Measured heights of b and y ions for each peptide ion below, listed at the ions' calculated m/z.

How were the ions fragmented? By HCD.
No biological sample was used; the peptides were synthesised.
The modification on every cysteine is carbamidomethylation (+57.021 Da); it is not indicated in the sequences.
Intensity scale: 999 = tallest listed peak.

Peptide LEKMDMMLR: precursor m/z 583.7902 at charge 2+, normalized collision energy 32
175.119: 180 [y1], 243.134: 150 [b2], 288.203: 50 [y2], 371.229: 30 [b3], 419.243: 80 [y3], 462.727: 799 [y7(2+)], 502.269: 90 [b4], 527.248: 140 [y8(2+)]
550.284: 360 [y4], 617.296: 30 [b5], 665.311: 579 [y5], 796.351: 999 [y6], 924.446: 539 [y7], 1053.489: 120 [y8]

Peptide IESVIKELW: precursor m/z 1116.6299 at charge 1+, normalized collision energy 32
205.097: 100 [y1], 243.134: 130 [b2], 318.181: 200 [y2], 330.166: 340 [b3], 429.234: 559 [b4], 542.318: 180 [b5], 670.413: 999 [b6], 799.456: 729 [b7]
874.503: 340 [y7], 912.540: 719 [b8]

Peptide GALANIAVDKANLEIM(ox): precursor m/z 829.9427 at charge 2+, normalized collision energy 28
129.066: 10 [b2], 166.053: 879 [y1], 242.150: 450 [b3], 279.137: 999 [y2], 313.187: 220 [b4], 408.180: 80 [y3], 427.230: 200 [b5], 521.264: 60 [y4]
540.314: 260 [b6], 569.814: 20 [b12(2+)], 611.351: 80 [b7], 626.356: 30 [b13(2+)], 635.307: 30 [y5], 690.878: 20 [b14(2+)], 706.344: 20 [y6], 710.420: 70 [b8]
825.446: 40 [b9], 834.439: 50 [y7], 949.466: 110 [y8], 1024.579: 30 [b11], 1048.534: 110 [y9], 1119.571: 260 [y10], 1138.621: 40 [b12], 1232.656: 40 [y11]
1251.706: 40 [b13], 1346.698: 40 [y12], 1380.748: 60 [b14]

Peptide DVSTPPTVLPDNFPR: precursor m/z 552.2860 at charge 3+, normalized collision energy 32
175.119: 40 [y1], 215.103: 30 [b2], 272.172: 50 [y2], 373.185: 529 [y6(2+)], 419.240: 40 [y3], 429.727: 60 [y7(2+)], 533.283: 270 [y4], 626.838: 40 [y11(2+)]
648.310: 200 [y5], 677.362: 20 [y12(2+)], 745.363: 999 [y6], 797.404: 20 [b8], 858.447: 50 [y7], 957.515: 10 [y8], 1155.616: 20 [y10]

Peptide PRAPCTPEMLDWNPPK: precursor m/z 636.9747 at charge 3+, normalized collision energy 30
147.113: 110 [y1], 171.113: 10 [y3(2+)], 244.166: 160 [y2], 254.161: 80 [b2], 291.644: 170 [b5(2+)], 325.198: 80 [b3], 341.218: 999 [y3], 342.168: 90 [b6(2+)]
390.695: 90 [b7(2+)], 422.251: 20 [b4], 435.229: 30 [y7(2+)], 520.736: 140 [b9(2+)], 577.278: 30 [b10(2+)], 582.282: 250 [b5], 613.797: 410 [y10(2+)], 634.792: 90 [b11(2+)]
641.341: 230 [y5], 683.329: 689 [b6], 756.367: 639 [y6], 784.853: 70 [b13(2+)], 869.452: 420 [y7], 909.425: 480 [b8], 1000.492: 400 [y8], 1040.465: 190 [b9]
1129.535: 140 [y9], 1226.587: 270 [y10], 1268.576: 50 [b11]

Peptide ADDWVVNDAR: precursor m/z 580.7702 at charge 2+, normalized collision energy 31
175.119: 50 [y1], 187.071: 130 [b2], 246.156: 360 [y2], 302.098: 250 [b3], 361.183: 40 [y3], 475.226: 260 [y4], 488.178: 150 [b4], 574.294: 999 [y5]
587.246: 70 [b5], 673.363: 789 [y6], 859.442: 180 [y7], 974.469: 130 [y8], 1089.496: 30 [y9]

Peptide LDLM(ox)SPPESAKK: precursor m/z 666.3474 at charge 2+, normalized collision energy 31
147.113: 100 [y1], 229.118: 200 [b2], 275.208: 70 [y2], 342.202: 230 [b3], 346.245: 30 [y3], 378.716: 50 [y7(2+)], 422.232: 30 [y8(2+)], 433.277: 110 [y4]
489.238: 130 [b4], 495.750: 110 [y9(2+)], 552.292: 260 [y10(2+)], 576.270: 60 [b5], 609.805: 120 [y11(2+)], 659.372: 170 [y6], 756.425: 999 [y7], 843.457: 859 [y8]
899.418: 20 [b8], 990.492: 240 [y9], 1103.577: 60 [y10], 1218.604: 20 [y11]

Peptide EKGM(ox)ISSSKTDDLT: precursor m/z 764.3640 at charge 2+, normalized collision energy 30
120.066: 134 [y1], 233.150: 209 [y2], 258.145: 209 [b2], 315.166: 179 [b3], 462.202: 328 [b4], 463.203: 45 [y4], 533.266: 104 [b10(2+)], 564.251: 60 [y5]
575.286: 373 [b5], 590.779: 507 [b11(2+)], 607.284: 328 [y11(2+)], 648.293: 865 [b12(2+)], 662.318: 104 [b6], 692.346: 224 [y6], 699.843: 313 [y13(2+)], 704.835: 999 [b13(2+)]
749.350: 104 [b7], 779.378: 209 [y7], 836.382: 104 [b8], 866.410: 313 [y8], 953.442: 895 [y9], 964.477: 149 [b9], 1065.525: 45 [b10], 1066.526: 418 [y10]
1180.551: 75 [b11], 1213.562: 75 [y11], 1270.583: 507 [y12], 1295.578: 119 [b12]

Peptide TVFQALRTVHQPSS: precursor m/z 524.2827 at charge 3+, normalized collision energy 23
106.050: 20 [y1], 201.123: 200 [b2], 290.135: 60 [y3], 348.192: 10 [b3], 418.193: 10 [y4], 548.299: 30 [y10(2+)], 612.328: 50 [y11(2+)], 641.357: 20 [b11(2+)]
685.862: 999 [y12(2+)], 733.399: 20 [b13(2+)], 735.397: 30 [y13(2+)]

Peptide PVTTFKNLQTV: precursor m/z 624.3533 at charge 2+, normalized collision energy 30
118.086: 110 [y1], 197.128: 999 [b2], 219.134: 689 [y2], 298.176: 330 [b3], 347.193: 70 [y3], 394.719: 20 [b7(2+)], 399.224: 100 [b4], 451.261: 50 [b8(2+)]
460.277: 90 [y4], 515.290: 160 [b9(2+)], 526.293: 140 [y9(2+)], 546.292: 100 [b5], 565.814: 160 [b10(2+)], 574.320: 50 [y5], 674.387: 60 [b6], 702.414: 160 [y6]
788.430: 90 [b7], 849.483: 160 [y7], 901.514: 130 [b8], 950.531: 180 [y8], 1029.573: 260 [b9], 1051.578: 689 [y9], 1130.620: 30 [b10], 1150.647: 90 [y10]

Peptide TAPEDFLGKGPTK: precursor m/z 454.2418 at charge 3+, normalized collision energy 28
147.113: 40 [y1], 173.092: 210 [b2], 345.213: 20 [y3], 402.235: 100 [y4], 424.255: 30 [y8(2+)], 481.769: 40 [y9(2+)], 530.330: 20 [y5], 546.290: 100 [y10(2+)]
587.351: 170 [y6], 594.817: 999 [y11(2+)], 630.335: 40 [y12(2+)], 700.435: 80 [y7], 847.504: 60 [y8], 962.531: 140 [y9], 1091.573: 60 [y10]

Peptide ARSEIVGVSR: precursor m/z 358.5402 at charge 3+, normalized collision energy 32
158.092: 60 [b3(2+)], 175.119: 150 [y1], 222.614: 20 [b4(2+)], 228.146: 30 [b2], 262.151: 150 [y2], 315.178: 30 [b3], 361.219: 80 [y3], 418.241: 989 [y4]
444.220: 999 [b4], 517.309: 200 [y5], 557.304: 480 [b5], 656.373: 10 [b6], 713.394: 30 [b7]